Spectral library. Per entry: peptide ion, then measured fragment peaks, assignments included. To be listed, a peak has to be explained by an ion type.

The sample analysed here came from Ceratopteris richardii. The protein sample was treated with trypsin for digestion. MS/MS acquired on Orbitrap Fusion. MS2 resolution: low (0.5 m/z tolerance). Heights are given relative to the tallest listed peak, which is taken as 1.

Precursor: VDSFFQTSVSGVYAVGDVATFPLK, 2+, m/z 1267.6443
peak 1523.9 I=1.00 = y15
peak 1524.8 I=0.85 = y15 M+1
peak 1280.6 I=0.54 = y12
peak 1281.6 I=0.51 = y12 M+1
peak 947.5 I=0.43 = y9
peak 1117.8 I=0.35 = y11
peak 1437.8 I=0.31 = y14 M+1
peak 1436.6 I=0.28 = y14
peak 1400.6 I=0.26 = b13-NH3
peak 1236.6 I=0.26 = b12-H2O
peak 1218.3 I=0.24 = y23^2
peak 775.4 I=0.22 = y7
peak 1810.9 I=0.19 = y18
peak 1118.6 I=0.19 = y11 M+1
peak 1709.8 I=0.18 = y17
peak 676.4 I=0.18 = y6
peak 1046.6 I=0.17 = y10
peak 1710.8 I=0.15 = y17 M+1
peak 994.5 I=0.14 = b9-NH3
peak 1938.8 I=0.13 = y19
peak 1569.7 I=0.13 = b15-H2O
peak 1401.5 I=0.13 = b13-NH3 M+1
peak 1418.7 I=0.12 = y14-H2O
peak 596.4 I=0.10 = b5
peak 1626.7 I=0.10 = b16-H2O
Certainty: 99%

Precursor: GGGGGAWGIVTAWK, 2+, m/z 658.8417
peak 774.4 I=1.00 = y7
peak 960.6 I=1.00 = y8
peak 961.4 I=0.56 = y8 M+1
peak 649.7 I=0.44 = prec-H2O^2
peak 543.3 I=0.33 = b7
peak 604.4 I=0.31 = y5
peak 775.4 I=0.30 = y7 M+1
peak 339.2 I=0.29 = b6-H2O
peak 1170.6 I=0.29 = b13
peak 695.3 I=0.27 = b9-H2O
peak 913.6 I=0.24 = b11
peak 505.3 I=0.22 = y4
peak 1031.6 I=0.20 = y9
peak 600.2 I=0.19 = b8
peak 404.2 I=0.19 = y3
peak 713.4 I=0.14 = b9
peak 386.2 I=0.13 = y3-H2O
peak 984.5 I=0.13 = b12
peak 914.5 I=0.13 = b11 M+1
peak 1088.6 I=0.13 = y10
peak 1152.5 I=0.11 = b13-H2O
peak 717.4 I=0.10 = y6
peak 794.5 I=0.09 = b10-H2O
peak 333.1 I=0.08 = y2
peak 966.5 I=0.08 = b12-H2O
peak 506.4 I=0.08 = y4 M+1
peak 587.4 I=0.07 = y5-NH3
peak 544.4 I=0.06 = b7 M+1
Certainty: 99%

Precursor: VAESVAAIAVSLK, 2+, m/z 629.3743
peak 772.5 I=1.00 = y8
peak 486.2 I=0.45 = b5
peak 347.2 I=0.45 = y3
peak 911.4 I=0.41 = b10
peak 517.4 I=0.39 = y5
peak 557.4 I=0.34 = b6
peak 446.4 I=0.34 = y4
peak 812.4 I=0.31 = b9
peak 468.1 I=0.29 = b5-H2O
peak 741.4 I=0.28 = b8
peak 620.5 I=0.26 = prec-H2O^2
peak 579.8 I=0.24 = y12^2
peak 1087.5 I=0.24 = y11
peak 871.6 I=0.20 = y9
peak 912.4 I=0.19 = b10 M+1
peak 701.4 I=0.17 = y7
peak 610.3 I=0.16 = b7-H2O
peak 723.4 I=0.14 = b8-H2O
peak 773.5 I=0.14 = y8 M+1
peak 794.5 I=0.13 = b9-H2O
peak 958.6 I=0.12 = y10
peak 558.4 I=0.10 = b6 M+1
peak 300.3 I=0.10 = b3
peak 795.6 I=0.08 = b9-H2O M+1
peak 813.5 I=0.08 = b9 M+1
peak 893.6 I=0.08 = b10-H2O
peak 458.2 I=0.07 = a5
peak 518.2 I=0.07 = y5 M+1
peak 872.5 I=0.07 = y9 M+1
peak 941.5 I=0.05 = y10-NH3
peak 724.4 I=0.05 = b8-H2O M+1
Certainty: 99%

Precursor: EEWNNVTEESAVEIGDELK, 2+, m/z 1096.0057
peak 803.4 I=1.00 = y7
peak 1060.3 I=0.58 = y10
peak 1388.8 I=0.49 = b12
peak 1630.7 I=0.49 = b14
peak 754.2 I=0.42 = b6-H2O
peak 561.5 I=0.37 = y5
peak 1500.6 I=0.27 = b13-NH3
peak 772.5 I=0.26 = b6
peak 1131.4 I=0.24 = b9
peak 504.3 I=0.23 = y4
peak 760.0 I=0.20 = y14^2
peak 785.4 I=0.19 = y7-H2O
peak 1318.5 I=0.14 = y12
peak 674.5 I=0.08 = y6
Certainty: 99%